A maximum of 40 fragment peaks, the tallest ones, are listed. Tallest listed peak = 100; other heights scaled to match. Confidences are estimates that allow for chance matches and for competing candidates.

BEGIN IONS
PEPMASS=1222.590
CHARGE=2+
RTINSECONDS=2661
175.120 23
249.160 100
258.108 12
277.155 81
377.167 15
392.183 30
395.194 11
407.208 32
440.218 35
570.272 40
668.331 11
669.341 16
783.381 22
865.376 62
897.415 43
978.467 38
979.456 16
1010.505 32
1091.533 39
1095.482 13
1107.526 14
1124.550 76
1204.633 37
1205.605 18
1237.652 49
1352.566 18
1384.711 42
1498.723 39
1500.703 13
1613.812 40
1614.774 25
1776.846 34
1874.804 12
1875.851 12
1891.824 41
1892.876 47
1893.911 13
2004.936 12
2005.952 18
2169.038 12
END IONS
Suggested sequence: YIYLDYDNFLNLNNVYTMR
Chance of being right: 0.99
Mods: none | Elemental formula: C113H162N26O33S | Monoisotopic mass: 2443.1518 Da | Bond coverage: 13 of 18 | Precursor neutral mass: 2443.165 Da
What each peak is:
ion	m/z
y1 +R	175.120
y3 +TM	407.208
y4 +Y	570.272
y5 +V	669.341
y6 +N	783.381
y7 +N	897.415
y8 +L	1010.505
y9 +N	1124.550
y10 +L	1237.652
y11 +F	1384.711
y14 +YDN	1776.846
y16 +LD	2004.936
b2 +YI	277.155
b3 +Y	440.218
b5 +LD	668.331
y9-NH3	1107.526
a2	249.160
internal-YLD	392.183
y16 M+1	2005.952

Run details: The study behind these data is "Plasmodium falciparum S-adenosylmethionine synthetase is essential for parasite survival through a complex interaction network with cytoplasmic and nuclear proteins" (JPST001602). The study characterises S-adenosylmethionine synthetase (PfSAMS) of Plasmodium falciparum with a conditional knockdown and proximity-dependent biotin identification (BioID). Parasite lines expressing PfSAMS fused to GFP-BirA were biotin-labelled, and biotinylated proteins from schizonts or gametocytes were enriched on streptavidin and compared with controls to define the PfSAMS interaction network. Conditions of this sample: organism: Plasmodium falciparum; strain: NF54; extract: streptavidin pull-down of biotinylated proteins; method: nanoLC-MS/MS Orbitrap Exploris 480 DDA positive mode. Protease: trypsin. Fragmentation method: HCD.